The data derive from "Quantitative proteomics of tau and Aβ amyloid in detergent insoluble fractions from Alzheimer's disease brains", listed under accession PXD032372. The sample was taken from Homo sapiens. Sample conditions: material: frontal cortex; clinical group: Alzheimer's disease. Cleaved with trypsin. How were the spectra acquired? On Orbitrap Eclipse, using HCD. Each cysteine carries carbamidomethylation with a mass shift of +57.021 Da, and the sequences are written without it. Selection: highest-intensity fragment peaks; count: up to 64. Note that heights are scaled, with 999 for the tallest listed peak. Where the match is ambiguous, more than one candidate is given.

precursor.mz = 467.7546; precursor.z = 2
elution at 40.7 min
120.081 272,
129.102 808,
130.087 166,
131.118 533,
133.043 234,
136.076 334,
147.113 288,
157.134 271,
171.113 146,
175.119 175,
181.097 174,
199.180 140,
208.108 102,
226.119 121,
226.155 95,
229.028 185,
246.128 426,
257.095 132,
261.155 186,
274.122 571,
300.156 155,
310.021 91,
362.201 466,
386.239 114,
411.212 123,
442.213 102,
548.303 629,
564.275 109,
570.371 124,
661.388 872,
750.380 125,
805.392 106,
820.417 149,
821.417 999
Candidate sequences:
1. ICLSVTNK: near certain
Error: -0.8 ppm
Intensity explained: 61%
Bonds covered: 6 of 7
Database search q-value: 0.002
Observed mass: 933.495 Da
Cleavage: one end was not made by the enzyme
Order not fixed by the main ion series: S4-V5
Fragment assignments:
120.081 272 "?",
129.102 808 "y1-H2O+",
130.087 166 "y1-NH3+",
131.118 533 "?",
133.043 234 "immonium C(cam)",
136.076 334 "?",
147.113 288 "y1+",
157.134 271 "?",
171.113 146 "?",
175.119 175 "?",
181.097 174 "?",
199.180 140 "?",
208.108 102 "?",
226.119 121 "?",
226.155 95 "?",
229.028 185 "?",
246.128 426 "a2+",
257.095 132 "?",
261.155 186 "y2+",
274.122 571 "b2+",
300.156 155 "?",
310.021 91 "?",
362.201 466 "y3+",
386.239 114 "?",
411.212 123 "y7++",
442.213 102 "?",
548.303 629 "y5+",
564.275 109 "?",
570.371 124 "?",
661.388 872 "y6+",
750.380 125 "?",
805.392 106 "?",
820.417 149 "?",
821.417 999 "y7+"